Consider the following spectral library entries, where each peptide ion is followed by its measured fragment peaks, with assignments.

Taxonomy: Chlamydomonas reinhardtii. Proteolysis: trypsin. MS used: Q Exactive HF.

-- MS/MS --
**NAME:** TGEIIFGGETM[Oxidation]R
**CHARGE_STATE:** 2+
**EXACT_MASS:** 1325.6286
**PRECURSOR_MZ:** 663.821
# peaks
pico 129.102 intens. 8 | pico 147.113 intens. 3 | pico 159.077 intens. 6 = b2 | pico 169.133 intens. 4 | pico 175.119 intens. 9 = y1 |
pico 187.072 intens. 3 | pico 197.128 intens. 6 | pico 210.025 intens. 2 | pico 211.143 intens. 3 | pico 272.171 intens. 3 |
pico 288.119 intens. 30 = b3 | pico 288.202 intens. 5 | pico 296.198 intens. 3 | pico 303.526 intens. 3 | pico 315.129 intens. 3 |
pico 326.171 intens. 4 | pico 351.142 intens. 4 | pico 360.154 intens. 5 | pico 367.198 intens. 3 | pico 373.207 intens. 6 = a4 |
pico 379.134 intens. 5 | pico 383.193 intens. 4 = b4-H2O | pico 401.204 intens. 15 = b4 | pico 437.180 intens. 4 | pico 457.203 intens. 2 |
pico 482.262 intens. 2 | pico 516.312 intens. 3 | pico 523.300 intens. 4 | pico 527.359 intens. 15 | pico 535.312 intens. 2 |
pico 541.256 intens. 3 | pico 545.264 intens. 3 | pico 551.294 intens. 10 | pico 574.308 intens. 5 | pico 602.287 intens. 34 = y6-CH4SO |
pico 609.259 intens. 4 | pico 647.345 intens. 7 | pico 653.277 intens. 14 | pico 681.284 intens. 2 | pico 699.418 intens. 5 |
pico 704.338 intens. 7 | pico 715.383 intens. 5 | pico 722.354 intens. 6 | pico 749.359 intens. 100 = y7-CH4SO | pico 766.365 intens. 14 |
pico 813.358 intens. 58 = y7 | pico 818.373 intens. 14 | pico 818.381 intens. 11 | pico 837.909 intens. 7 | pico 839.427 intens. 7 |
pico 850.476 intens. 37 | pico 862.444 intens. 90 = y8-CH4SO | pico 876.456 intens. 20 | pico 910.456 intens. 28 | pico 926.443 intens. 21 = y8 |
pico 949.549 intens. 14 | pico 963.515 intens. 28 | pico 975.515 intens. 13 | pico 990.417 intens. 10 | pico 1082.498 intens. 46 |
pico 1195.587 intens. 61 | pico 1287.605 intens. 35 | pico 1418.630 intens. 19 | pico 1601.717 intens. 29
Probability correct: 0.99

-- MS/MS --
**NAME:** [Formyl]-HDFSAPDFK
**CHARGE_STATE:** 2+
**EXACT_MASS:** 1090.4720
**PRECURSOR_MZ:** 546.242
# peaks
pico 110.072 intens. 4 = imm(H) | pico 120.081 intens. 12 = imm(F) | pico 129.102 intens. 12 = y1-H2O | pico 130.086 intens. 4 = y1-NH3 | pico 136.076 intens. 9 |
pico 147.113 intens. 9 = y1 | pico 166.061 intens. 3 = b1 | pico 175.119 intens. 10 | pico 199.180 intens. 12 | pico 213.087 intens. 5 |
pico 233.165 intens. 12 | pico 261.160 intens. 3 | pico 281.088 intens. 13 = b2 | pico 288.203 intens. 3 | pico 294.181 intens. 15 = y2 |
pico 297.153 intens. 3 | pico 302.135 intens. 4 | pico 315.167 intens. 3 | pico 346.149 intens. 20 | pico 347.203 intens. 4 |
pico 350.133 intens. 3 | pico 365.219 intens. 6 | pico 372.183 intens. 4 | pico 375.230 intens. 5 | pico 382.151 intens. 4 |
pico 391.199 intens. 3 = y3-H2O | pico 400.161 intens. 4 = a3 | pico 410.150 intens. 3 = b3-H2O | pico 421.173 intens. 5 | pico 428.157 intens. 5 = b3 |
pico 442.874 intens. 3 | pico 445.277 intens. 3 | pico 458.242 intens. 4 | pico 472.248 intens. 4 | pico 476.249 intens. 6 |
pico 489.278 intens. 11 | pico 497.178 intens. 7 = b4-H2O | pico 506.261 intens. 14 = y4 | pico 515.188 intens. 5 = b4 | pico 523.287 intens. 5 |
pico 532.247 intens. 5 | pico 534.252 intens. 4 | pico 568.214 intens. 7 = b5-H2O | pico 574.325 intens. 7 | pico 586.227 intens. 5 = b5 |
pico 588.343 intens. 38 | pico 670.335 intens. 8 | pico 685.347 intens. 8 | pico 700.356 intens. 11 | pico 703.371 intens. 53 |
pico 717.377 intens. 13 | pico 735.425 intens. 7 | pico 776.411 intens. 6 | pico 780.290 intens. 14 = b7-H2O | pico 813.423 intens. 12 |
pico 814.407 intens. 28 | pico 817.411 intens. 3 | pico 831.430 intens. 100 | pico 847.430 intens. 8 | pico 865.443 intens. 28 |
pico 867.457 intens. 31 | pico 926.442 intens. 11 | pico 944.516 intens. 22 | pico 980.524 intens. 11
Probability correct: 0.85

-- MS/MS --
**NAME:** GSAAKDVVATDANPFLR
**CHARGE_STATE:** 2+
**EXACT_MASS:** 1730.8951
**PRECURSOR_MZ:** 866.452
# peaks
pico 129.102 intens. 8 | pico 147.112 intens. 1 | pico 159.076 intens. 2 = internal SA | pico 175.119 intens. 2 = y1 | pico 198.087 intens. 3 = b3-H2O |
pico 200.139 intens. 3 = internal AK | pico 210.783 intens. 3 | pico 216.098 intens. 3 = b3 | pico 218.149 intens. 4 | pico 228.171 intens. 2 |
pico 232.139 intens. 2 | pico 255.169 intens. 4 | pico 258.146 intens. 2 | pico 287.136 intens. 3 = b4 | pico 300.478 intens. 2 |
pico 315.165 intens. 1 = internal AKD | pico 368.255 intens. 3 | pico 478.334 intens. 1 | pico 530.254 intens. 5 = b6 | pico 628.356 intens. 8 |
pico 700.373 intens. 9 = y6-NH3 | pico 717.398 intens. 35 = y6 | pico 754.446 intens. 10 | pico 783.355 intens. 9 | pico 832.451 intens. 10 |
pico 896.541 intens. 12 | pico 933.467 intens. 29 = y8 | pico 1004.505 intens. 76 = y9 | pico 1086.555 intens. 15 = b12 | pico 1103.577 intens. 97 = y10 |
pico 1202.635 intens. 18 = y11 | pico 1234.657 intens. 17 | pico 1317.679 intens. 100 = y12
Probability correct: 0.99